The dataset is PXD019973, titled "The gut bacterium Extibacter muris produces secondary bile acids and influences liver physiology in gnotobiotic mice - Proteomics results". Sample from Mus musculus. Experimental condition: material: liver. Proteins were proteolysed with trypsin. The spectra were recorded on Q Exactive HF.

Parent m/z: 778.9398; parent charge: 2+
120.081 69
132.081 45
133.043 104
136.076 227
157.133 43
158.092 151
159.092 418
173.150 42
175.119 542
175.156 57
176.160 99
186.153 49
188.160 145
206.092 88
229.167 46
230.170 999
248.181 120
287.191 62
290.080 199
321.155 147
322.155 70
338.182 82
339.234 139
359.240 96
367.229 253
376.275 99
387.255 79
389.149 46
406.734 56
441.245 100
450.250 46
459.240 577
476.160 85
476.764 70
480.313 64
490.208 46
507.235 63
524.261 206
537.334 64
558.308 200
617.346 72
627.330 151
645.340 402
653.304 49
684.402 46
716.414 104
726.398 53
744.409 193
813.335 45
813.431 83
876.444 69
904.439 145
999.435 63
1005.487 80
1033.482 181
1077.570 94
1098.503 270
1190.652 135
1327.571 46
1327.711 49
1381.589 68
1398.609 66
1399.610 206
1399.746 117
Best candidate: (+229.16)-HLGFQSAVEALR
Certainty: almost certain, 99%
Alternatives: none
Precursor error: -1.5 ppm
Explained intensity: 32%
Protein: Ketohexokinase (Khk, E9Q1Q9)
Protein positions: 243-254
Observed mass: 1555.865 Da
Interpreted peaks: 120.081 (immonium F); 158.092 (y1-NH3+); 175.119 (y1+); 230.170 (whole tag); 339.234 (a1+); 359.240 (y3+); 367.229 (b1+); 441.245 (b6-H2O++); 450.250 (b6++); 476.764 (b7-H2O++); 480.313 (b2+); 537.334 (b3+); 684.402 (b4+); 1077.570 (y10+); 1190.652 (y11+)
Apparently also in the isolation window: (+229.16)-GGDVSVC(+57.02)EWYR/2 at m/z 778.87, with 338.182 (y2+); 459.240 (b3+); 524.261 (y3+); 558.308 (b4+); 645.340 (b5+); 653.304 (y4+); 744.409 (b6+); 813.335 (y5+); 904.439 (b7+); 999.435 (y7+); 1033.482 (b8+); 1098.503 (y8+)